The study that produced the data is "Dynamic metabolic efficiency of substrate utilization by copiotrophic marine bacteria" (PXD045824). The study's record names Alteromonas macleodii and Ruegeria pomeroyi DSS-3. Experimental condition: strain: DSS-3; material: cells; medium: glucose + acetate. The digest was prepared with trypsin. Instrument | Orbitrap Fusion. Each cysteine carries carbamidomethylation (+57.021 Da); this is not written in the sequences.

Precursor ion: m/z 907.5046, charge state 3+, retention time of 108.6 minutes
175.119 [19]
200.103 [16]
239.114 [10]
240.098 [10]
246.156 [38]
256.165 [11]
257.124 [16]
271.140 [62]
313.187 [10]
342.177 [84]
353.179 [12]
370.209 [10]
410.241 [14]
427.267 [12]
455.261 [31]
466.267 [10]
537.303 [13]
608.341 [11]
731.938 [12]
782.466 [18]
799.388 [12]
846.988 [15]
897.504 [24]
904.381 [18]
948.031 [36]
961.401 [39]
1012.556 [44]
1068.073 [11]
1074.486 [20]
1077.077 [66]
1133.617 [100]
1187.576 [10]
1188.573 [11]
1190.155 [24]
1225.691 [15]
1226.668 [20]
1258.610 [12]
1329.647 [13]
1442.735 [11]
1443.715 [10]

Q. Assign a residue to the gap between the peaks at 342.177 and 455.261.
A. Gap of 113.084 observed, consistent with residue mass 113.084 for leucine or isoleucine (L/I).

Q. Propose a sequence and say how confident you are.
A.
#1 AAQAILEETTETPILIGRPEVIEAR: 90%

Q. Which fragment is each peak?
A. 175.119 (y1) | 246.156 (y2) | 731.938 (y13(2+)) | 782.466 (y14(2+)) | 846.988 (y15(2+)) | 897.504 (y16(2+)) | 948.031 (y17(2+)) | 1012.556 (y18(2+)) | 1077.077 (y19(2+)) | 1133.617 (y20(2+)) | 1190.155 (y21(2+)) | 1225.691 (y22(2+)) | 271.140 (b3) | 342.177 (b4) | 455.261 (b5) | 1258.610 (b12) | 1068.073 (y19-H2O(2+)) | 427.267 (a5) | 200.103 (internal AQ) | 313.187 (internal QAI)
Likely interfering peptide: QQIIAALLGPGGEEEMR/2 at m/z 906.47, with 257.124 (b2) | 370.209 (b3) | 904.381 (y8) | 961.401 (y9) | 1074.486 (y10) | 1187.576 (y11) | 1329.647 (y13) | 1442.735 (y14)